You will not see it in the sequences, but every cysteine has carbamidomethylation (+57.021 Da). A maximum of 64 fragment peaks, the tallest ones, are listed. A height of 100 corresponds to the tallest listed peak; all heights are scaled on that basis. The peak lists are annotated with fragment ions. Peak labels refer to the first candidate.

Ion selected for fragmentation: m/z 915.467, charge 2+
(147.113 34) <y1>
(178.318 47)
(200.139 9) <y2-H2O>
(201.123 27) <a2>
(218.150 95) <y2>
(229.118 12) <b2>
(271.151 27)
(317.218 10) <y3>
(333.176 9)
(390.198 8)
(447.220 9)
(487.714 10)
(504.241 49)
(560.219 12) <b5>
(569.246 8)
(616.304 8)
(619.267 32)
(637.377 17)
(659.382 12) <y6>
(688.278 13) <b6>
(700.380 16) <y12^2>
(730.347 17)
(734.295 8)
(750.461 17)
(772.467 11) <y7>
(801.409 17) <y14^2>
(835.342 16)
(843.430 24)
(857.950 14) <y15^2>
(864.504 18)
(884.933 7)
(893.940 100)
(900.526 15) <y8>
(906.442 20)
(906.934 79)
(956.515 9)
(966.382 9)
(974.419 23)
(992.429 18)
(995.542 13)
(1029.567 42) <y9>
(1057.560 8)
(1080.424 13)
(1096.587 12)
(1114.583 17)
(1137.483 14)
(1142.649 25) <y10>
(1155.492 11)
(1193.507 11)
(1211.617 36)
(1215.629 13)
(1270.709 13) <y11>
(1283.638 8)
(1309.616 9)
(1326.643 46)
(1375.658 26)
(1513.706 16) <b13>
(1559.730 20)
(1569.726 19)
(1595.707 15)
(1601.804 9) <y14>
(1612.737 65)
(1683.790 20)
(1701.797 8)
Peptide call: DLSDEQIEQLRGEVAK (very strong)
Mods: none
Bonds covered: 12 of 15
Neutral mass: 1828.919 Da
Residues whose order the peaks leave open: S3-D4, R11-E13

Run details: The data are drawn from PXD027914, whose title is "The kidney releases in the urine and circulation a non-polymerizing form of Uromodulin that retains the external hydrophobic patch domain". Recorded for this sample: organism: Homo sapiens; method: Orbitrap Fusion Lumos, trypsin digest, EThcD. The protein sample was treated with trypsin for digestion. Note that fragmentation was by HCD.